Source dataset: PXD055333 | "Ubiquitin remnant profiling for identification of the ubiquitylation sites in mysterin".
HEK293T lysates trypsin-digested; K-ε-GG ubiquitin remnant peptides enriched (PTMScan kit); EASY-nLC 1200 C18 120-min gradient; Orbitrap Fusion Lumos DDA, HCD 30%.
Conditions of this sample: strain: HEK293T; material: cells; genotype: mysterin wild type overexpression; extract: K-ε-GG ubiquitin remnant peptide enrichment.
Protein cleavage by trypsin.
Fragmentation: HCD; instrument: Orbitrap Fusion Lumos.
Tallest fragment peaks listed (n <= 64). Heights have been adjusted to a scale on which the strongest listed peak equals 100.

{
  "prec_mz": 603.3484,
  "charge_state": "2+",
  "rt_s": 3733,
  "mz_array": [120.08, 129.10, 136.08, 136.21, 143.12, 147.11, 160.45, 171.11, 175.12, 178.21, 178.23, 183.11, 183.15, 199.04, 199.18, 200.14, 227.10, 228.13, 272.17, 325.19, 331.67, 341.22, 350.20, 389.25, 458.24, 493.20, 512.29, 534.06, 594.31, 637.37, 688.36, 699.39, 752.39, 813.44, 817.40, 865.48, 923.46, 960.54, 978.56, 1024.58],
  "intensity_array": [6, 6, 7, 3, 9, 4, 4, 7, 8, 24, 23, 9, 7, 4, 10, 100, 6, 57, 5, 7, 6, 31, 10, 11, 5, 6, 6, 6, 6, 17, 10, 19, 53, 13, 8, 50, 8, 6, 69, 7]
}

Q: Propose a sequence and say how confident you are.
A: NILIDFTK[GG]K
Assignment confidence: very likely, 95%
Alternatives: none close

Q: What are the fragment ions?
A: 120.08: imm F | 129.10: y1-H2O | 147.11: y1 | 200.14: a2 | 228.13: b2 | 341.22: b3 | 389.25: y2 | 637.37: y4 | 752.39: y5 | 865.48: y6 | 978.56: y7